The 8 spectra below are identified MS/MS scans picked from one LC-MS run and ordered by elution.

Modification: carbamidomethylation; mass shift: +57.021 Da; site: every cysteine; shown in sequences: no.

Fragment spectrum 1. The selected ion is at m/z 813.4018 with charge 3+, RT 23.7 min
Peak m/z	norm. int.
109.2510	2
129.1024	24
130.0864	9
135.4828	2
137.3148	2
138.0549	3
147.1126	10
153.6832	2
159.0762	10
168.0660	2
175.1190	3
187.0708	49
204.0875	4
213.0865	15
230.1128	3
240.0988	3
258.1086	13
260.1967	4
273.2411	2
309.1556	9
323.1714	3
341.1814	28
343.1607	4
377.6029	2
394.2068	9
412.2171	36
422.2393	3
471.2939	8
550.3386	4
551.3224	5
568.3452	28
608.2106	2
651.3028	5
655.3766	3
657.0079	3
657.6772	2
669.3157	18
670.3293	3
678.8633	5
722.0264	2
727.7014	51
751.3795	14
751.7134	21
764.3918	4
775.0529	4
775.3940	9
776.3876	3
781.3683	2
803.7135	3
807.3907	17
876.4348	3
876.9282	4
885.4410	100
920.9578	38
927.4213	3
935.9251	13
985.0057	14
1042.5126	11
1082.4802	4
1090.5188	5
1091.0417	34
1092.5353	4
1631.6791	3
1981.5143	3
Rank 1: N[Deamidated]AAPDKAPGSGDRVSGSSQSPPNLK
Estimated probability: 99%
Lower-ranked matches: n/a
Assigned peaks: 129.1024 = y1-H2O+ | 130.0864 = y1-NH3+ | 147.1126 = y1+ | 159.0762 = a2+ | 187.0708 = b2+ | 213.0865 = internal PD | 230.1128 = a3+ | 240.0988 = b3-H2O+ | 258.1086 = b3+ | 260.1967 = y2+ | 309.1556 = internal PPN | 341.1814 = internal PDK | 412.2171 = internal APDK | 422.2393 = internal PPNL | 471.2939 = y4+ | 551.3224 = y5-NH3+ | 568.3452 = y5+ | 651.3028 = b7-H2O+ | 655.3766 = y6+ | 669.3157 = b7+ | 678.8633 = y13++ | 727.7014 = y22+++ | 751.3795 = y23+++ | 751.7134 = y23+++ isotope | 775.0529 = y24+++ | 775.3940 = y24+++ isotope | 807.3907 = precursor-H2O+++ | 876.4348 = y18-H2O++ | 876.9282 = y18-NH3++ | 885.4410 = y18++ | 920.9578 = y19++ | 927.4213 = b20-NH3++ | 935.9251 = b20++ | 985.0057 = y20++ | 1042.5126 = y21++ | 1082.4802 = b12+ | 1091.0417 = y22++

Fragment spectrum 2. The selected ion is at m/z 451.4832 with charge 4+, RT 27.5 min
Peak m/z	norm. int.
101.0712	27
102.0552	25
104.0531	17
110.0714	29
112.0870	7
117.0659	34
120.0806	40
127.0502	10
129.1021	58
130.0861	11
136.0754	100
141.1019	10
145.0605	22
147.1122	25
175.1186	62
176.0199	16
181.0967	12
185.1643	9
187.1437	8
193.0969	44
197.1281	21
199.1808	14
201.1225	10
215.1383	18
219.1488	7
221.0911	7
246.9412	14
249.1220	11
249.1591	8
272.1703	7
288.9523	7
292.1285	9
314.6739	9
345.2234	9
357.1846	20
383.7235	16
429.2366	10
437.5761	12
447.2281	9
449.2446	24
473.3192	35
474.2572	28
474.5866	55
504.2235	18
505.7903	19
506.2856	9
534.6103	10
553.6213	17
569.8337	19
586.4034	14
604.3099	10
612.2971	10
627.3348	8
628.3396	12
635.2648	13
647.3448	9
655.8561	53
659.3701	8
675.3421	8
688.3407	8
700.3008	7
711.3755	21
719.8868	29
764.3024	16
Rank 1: GSGYQGDKIMHAINRR
Estimated probability: 99%
Lower-ranked matches: n/a
Assigned peaks: 101.0712 = Q immonium | 104.0531 = M immonium | 110.0714 = H immonium | 112.0870 = R-NH3 immonium | 117.0659 = a2+ | 127.0502 = b2-H2O+ | 136.0754 = Y immonium | 145.0605 = b2+ | 175.1186 = y1+ | 193.0969 = internal GY-CO | 221.0911 = internal GY | 292.1285 = internal YQ | 383.7235 = y6++ | 437.5761 = y11+++ | 447.2281 = precursor-NH3++++ | 449.2446 = y7++ | 505.7903 = y8++ | 534.6103 = y13+++ | 553.6213 = y14+++ | 569.8337 = y9++ | 647.3448 = y11-NH3++ | 655.8561 = y11++ | 711.3755 = y12-NH3++ | 719.8868 = y12++

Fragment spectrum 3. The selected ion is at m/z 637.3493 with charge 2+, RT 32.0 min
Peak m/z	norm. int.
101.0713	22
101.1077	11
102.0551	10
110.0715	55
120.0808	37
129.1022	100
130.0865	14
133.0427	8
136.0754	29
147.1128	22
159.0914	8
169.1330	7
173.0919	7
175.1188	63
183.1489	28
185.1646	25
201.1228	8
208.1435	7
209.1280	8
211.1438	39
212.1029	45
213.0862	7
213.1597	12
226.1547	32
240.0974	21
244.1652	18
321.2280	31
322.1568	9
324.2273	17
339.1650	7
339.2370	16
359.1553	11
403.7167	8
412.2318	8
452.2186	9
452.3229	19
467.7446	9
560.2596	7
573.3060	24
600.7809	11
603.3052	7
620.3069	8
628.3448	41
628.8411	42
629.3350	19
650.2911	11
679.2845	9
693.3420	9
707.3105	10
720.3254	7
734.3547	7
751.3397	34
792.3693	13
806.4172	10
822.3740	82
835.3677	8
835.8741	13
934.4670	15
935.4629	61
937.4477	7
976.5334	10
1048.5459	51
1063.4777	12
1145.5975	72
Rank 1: KPLIATCSLDR
Estimated probability: 99%
Lower-ranked matches: n/a
Assigned peaks: 101.1077 = a1+ | 133.0427 = C(cam) immonium | 173.0919 = internal AT | 175.1188 = y1+ | 183.1489 = internal PL-CO | 201.1228 = internal SL | 208.1435 = b2-H2O+ | 209.1280 = b2-NH3+ | 211.1438 = internal PL | 226.1547 = b2+ | 321.2280 = b3-H2O+ | 324.2273 = internal PLI | 339.2370 = b3+ | 452.3229 = b4+ | 573.3060 = y10++ | 628.3448 = precursor-H2O++ | 628.8411 = precursor-NH3++ | 650.2911 = y5+ | 751.3397 = y6+ | 822.3740 = y7+ | 935.4629 = y8+ | 1048.5459 = y9+ | 1145.5975 = y10+

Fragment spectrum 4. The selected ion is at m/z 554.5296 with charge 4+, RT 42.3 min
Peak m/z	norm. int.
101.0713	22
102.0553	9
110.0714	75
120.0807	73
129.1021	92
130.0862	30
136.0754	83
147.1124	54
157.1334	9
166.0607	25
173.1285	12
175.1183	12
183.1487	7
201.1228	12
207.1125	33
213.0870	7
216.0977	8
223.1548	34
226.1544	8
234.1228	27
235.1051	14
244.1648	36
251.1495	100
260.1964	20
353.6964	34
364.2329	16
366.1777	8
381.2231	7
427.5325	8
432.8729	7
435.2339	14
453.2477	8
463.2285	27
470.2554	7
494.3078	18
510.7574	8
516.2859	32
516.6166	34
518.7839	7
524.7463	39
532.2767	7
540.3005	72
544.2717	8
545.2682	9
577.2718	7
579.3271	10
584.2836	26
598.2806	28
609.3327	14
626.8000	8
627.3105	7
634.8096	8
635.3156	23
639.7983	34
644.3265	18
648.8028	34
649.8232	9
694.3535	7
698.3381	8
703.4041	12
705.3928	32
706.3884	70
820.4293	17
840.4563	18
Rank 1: KVYRPEDCFTVNPDLHPK
Estimated probability: 99%
Lower-ranked matches: n/a
Assigned peaks: 102.0553 = E immonium | 110.0714 = H immonium | 120.0807 = F immonium | 129.1021 = y1-H2O+ | 130.0862 = y1-NH3+ | 136.0754 = Y immonium | 147.1124 = y1+ | 173.1285 = internal TV-CO | 201.1228 = internal TV | 213.0870 = internal PD | 223.1548 = internal LH-CO | 226.1544 = y2-H2O+ | 244.1648 = y2+ | 251.1495 = internal LH | 353.6964 = y6++ | 366.1777 = internal DLH | 381.2231 = y3+ | 432.8729 = b10+++ | 463.2285 = internal PDLH | 494.3078 = y4+ | 524.7463 = b8++ | 598.2806 = b9++ | 609.3327 = y5+ | 639.7983 = b10-H2O++ | 648.8028 = b10++ | 698.3381 = b11++ | 706.3884 = y6+ | 820.4293 = y7+

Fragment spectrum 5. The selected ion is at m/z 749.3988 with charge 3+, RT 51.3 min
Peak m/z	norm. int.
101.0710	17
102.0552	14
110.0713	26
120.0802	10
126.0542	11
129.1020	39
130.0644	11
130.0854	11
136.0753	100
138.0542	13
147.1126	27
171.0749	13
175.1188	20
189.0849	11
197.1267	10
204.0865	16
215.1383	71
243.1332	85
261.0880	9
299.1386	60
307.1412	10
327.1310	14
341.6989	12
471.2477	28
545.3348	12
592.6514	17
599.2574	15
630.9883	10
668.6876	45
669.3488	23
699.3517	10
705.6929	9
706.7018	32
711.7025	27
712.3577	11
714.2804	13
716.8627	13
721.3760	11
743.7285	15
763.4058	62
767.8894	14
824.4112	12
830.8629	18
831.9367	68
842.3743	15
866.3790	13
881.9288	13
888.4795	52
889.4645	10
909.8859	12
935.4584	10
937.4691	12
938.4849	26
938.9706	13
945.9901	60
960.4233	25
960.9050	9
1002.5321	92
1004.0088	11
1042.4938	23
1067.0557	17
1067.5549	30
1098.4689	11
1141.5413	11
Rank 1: LELDLHGLREETSAHIERK
Estimated probability: 99%
Lower-ranked matches: n/a
Assigned peaks: 102.0552 = E immonium | 110.0713 = H immonium | 129.1020 = y1-H2O+ | 130.0854 = y1-NH3+ | 147.1126 = y1+ | 171.0749 = internal TS-H2O | 189.0849 = internal TS | 215.1383 = a2+ | 243.1332 = b2+ | 341.6989 = y5++ | 471.2477 = b4+ | 545.3348 = y4+ | 668.6876 = y17+++ | 669.3488 = y11-H2O++ | 711.7025 = y18+++ | 721.3760 = b6+ | 743.7285 = precursor-NH3+++ | 763.4058 = y13++ | 831.9367 = y14++ | 888.4795 = y15++ | 937.4691 = y16-NH3++ | 945.9901 = y16++ | 1002.5321 = y17++ | 1067.0557 = y18++ | 1067.5549 = y18++ isotope

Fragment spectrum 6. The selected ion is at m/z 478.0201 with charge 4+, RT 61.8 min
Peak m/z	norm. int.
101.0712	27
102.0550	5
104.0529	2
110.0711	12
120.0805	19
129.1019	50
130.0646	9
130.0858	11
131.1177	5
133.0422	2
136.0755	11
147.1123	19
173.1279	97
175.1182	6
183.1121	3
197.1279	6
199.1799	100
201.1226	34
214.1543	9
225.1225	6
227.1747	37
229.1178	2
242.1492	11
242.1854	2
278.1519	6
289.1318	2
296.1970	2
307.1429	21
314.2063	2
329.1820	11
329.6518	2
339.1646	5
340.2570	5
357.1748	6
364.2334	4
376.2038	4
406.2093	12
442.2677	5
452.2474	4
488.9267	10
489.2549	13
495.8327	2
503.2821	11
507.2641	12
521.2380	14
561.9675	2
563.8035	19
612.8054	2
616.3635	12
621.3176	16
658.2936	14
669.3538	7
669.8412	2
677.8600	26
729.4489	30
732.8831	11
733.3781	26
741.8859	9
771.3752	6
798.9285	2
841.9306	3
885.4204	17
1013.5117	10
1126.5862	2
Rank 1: LLSLQLDIKNLHDVCK
Estimated probability: 99%
Lower-ranked matches: n/a
Assigned peaks: 101.0712 = Q immonium | 110.0711 = H immonium | 129.1019 = y1-H2O+ | 130.0858 = y1-NH3+ | 133.0422 = C(cam) immonium | 147.1123 = y1+ | 173.1279 = internal LS-CO | 183.1121 = internal LS-H2O | 199.1799 = a2+ | 201.1226 = internal LS | 214.1543 = internal LQ-CO | 227.1747 = b2+ | 229.1178 = internal LD | 242.1492 = internal LQ | 242.1854 = internal IK | 289.1318 = y2-H2O+ | 296.1970 = b3-H2O+ | 307.1429 = y2+ | 314.2063 = b3+ | 329.1820 = internal SLQ | 329.6518 = y5++ | 357.1748 = internal QLD | 376.2038 = y9+++ | 406.2093 = y3+ | 442.2677 = internal LSLQ | 452.2474 = y11+++ | 507.2641 = y8++ | 521.2380 = y4+ | 563.8035 = y9++ | 612.8054 = y10-NH3++ | 621.3176 = y10++ | 658.2936 = y5+ | 669.3538 = y11-NH3++ | 677.8600 = y11++ | 732.8831 = y12-H2O++ | 733.3781 = y12-NH3++ | 741.8859 = y12++ | 771.3752 = y6+ | 885.4204 = y7+ | 1013.5117 = y8+ | 1126.5862 = y9+

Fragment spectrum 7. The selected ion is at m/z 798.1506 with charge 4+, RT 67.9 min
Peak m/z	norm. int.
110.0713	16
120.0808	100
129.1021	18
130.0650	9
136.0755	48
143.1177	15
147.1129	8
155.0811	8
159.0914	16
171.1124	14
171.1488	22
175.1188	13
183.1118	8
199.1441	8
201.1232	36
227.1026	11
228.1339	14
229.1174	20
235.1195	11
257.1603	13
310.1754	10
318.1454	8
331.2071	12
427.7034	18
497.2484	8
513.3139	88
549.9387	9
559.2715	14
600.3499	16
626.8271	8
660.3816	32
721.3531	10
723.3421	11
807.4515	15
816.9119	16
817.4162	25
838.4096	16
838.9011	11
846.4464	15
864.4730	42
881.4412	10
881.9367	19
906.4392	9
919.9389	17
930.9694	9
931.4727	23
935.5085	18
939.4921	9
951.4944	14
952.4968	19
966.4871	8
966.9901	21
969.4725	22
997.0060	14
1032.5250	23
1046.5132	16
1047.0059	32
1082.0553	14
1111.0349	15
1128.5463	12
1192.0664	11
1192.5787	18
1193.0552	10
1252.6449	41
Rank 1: [Acetyl]-TTTQKHDLFTPEPHYVPGYAGFFPQLR
Estimated probability: 90%
Lower-ranked matches: n/a
Assigned peaks: 110.0713 = H immonium | 120.0808 = F immonium | 136.0755 = Y immonium | 155.0811 = internal PG | 175.1188 = y1+ | 201.1232 = internal DL-CO | 227.1026 = b2-H2O+ | 229.1174 = internal DL | 235.1195 = internal PH | 257.1603 = y4++ | 318.1454 = internal PGY | 427.7034 = b7++ | 497.2484 = internal PHYV | 513.3139 = y4+ | 559.2715 = b14+++ | 626.8271 = y11++ | 660.3816 = y5+ | 721.3531 = b12++ | 723.3421 = internal PEPHYV | 807.4515 = y6+ | 838.4096 = b14++ | 864.4730 = y7+ | 919.9389 = b15++ | 935.5085 = y8+ | 969.4725 = b16++ | 1046.5132 = b18++ | 1047.0059 = b18++ isotope | 1192.0664 = b21++ | 1252.6449 = y11+

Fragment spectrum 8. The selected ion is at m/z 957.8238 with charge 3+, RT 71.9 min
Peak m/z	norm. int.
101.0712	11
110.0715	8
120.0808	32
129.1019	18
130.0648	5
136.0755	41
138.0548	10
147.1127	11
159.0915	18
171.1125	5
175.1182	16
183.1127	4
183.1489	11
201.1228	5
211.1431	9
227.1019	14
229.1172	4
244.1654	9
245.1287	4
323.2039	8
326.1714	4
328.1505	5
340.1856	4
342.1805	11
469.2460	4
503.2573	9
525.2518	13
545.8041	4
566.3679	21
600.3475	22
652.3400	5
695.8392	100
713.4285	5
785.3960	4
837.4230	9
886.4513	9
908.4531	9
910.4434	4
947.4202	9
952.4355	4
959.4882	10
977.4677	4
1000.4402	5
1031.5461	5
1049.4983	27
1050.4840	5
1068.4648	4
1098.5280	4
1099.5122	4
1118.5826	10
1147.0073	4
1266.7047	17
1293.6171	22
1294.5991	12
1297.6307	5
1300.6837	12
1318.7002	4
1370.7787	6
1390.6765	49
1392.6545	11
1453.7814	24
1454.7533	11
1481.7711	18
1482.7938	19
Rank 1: FFTGRLDAPIISYPPFPGNESNYLR
Estimated probability: 90%
Lower-ranked matches: n/a
Assigned peaks: 120.0808 = F immonium | 136.0755 = Y immonium | 175.1182 = y1+ | 183.1127 = internal IS-H2O | 183.1489 = internal PI-CO | 201.1228 = internal IS | 211.1431 = internal PI | 229.1172 = internal LD | 245.1287 = internal PF | 342.1805 = internal PPF | 503.2573 = b9++ | 525.2518 = y9++ | 652.3400 = y5+ | 695.8392 = y12++ | 837.4230 = b7+ | 908.4531 = b8+ | 952.4355 = y8+ | 1049.4983 = y9+ | 1118.5826 = b10+ | 1293.6171 = y11+ | 1300.6837 = b12-H2O+ | 1318.7002 = b12+ | 1390.6765 = y12+ | 1453.7814 = a13+ | 1481.7711 = b13+

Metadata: Sampled organism(s): Homo sapiens. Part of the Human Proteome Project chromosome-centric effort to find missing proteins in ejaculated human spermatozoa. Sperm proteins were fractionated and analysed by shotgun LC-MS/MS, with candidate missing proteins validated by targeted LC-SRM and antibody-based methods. Sample conditions: material: ejaculated spermatozoa. Cleavage enzyme: trypsin. Spectra were acquired by HCD fragmentation.